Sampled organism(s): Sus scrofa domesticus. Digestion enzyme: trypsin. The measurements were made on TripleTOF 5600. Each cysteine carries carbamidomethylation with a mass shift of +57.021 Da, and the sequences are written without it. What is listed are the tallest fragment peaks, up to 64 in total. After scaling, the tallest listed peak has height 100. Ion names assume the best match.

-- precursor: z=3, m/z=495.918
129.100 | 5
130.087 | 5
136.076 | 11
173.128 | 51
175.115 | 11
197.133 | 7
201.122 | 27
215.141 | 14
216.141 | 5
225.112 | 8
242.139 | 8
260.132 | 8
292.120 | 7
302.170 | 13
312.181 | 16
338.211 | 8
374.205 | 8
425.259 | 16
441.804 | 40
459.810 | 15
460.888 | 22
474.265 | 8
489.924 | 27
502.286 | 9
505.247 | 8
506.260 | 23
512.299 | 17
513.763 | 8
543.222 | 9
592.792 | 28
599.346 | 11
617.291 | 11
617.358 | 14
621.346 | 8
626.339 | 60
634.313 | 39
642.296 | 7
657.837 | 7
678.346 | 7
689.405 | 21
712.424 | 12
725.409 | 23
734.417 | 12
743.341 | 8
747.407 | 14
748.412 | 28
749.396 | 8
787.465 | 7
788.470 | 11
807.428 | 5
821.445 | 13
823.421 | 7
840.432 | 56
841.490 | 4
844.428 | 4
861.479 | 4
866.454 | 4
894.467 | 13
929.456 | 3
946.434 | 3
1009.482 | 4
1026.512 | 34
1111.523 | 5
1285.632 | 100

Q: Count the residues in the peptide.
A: Its length is 13 residues.

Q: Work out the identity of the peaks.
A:
312.181 → y2
425.259 → y3
512.299 → y4
626.339 → y5
725.409 → y6
840.432 → y7
1026.512 → y8
513.763 → y8 2+
592.792 → y10 2+
1285.632 → y11
201.122 → b2
302.170 → b3
823.421 → y7-NH3
1009.482 → y8-NH3
505.247 → y8-NH3 2+
634.313 → y11-H2O 2+
743.341 → b7-H2O
173.128 → a2
489.924 → p-H2O 3+
215.141 → int LT

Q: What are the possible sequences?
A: SLTGTWDVNSLHR [99%]

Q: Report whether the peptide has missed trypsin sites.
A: None.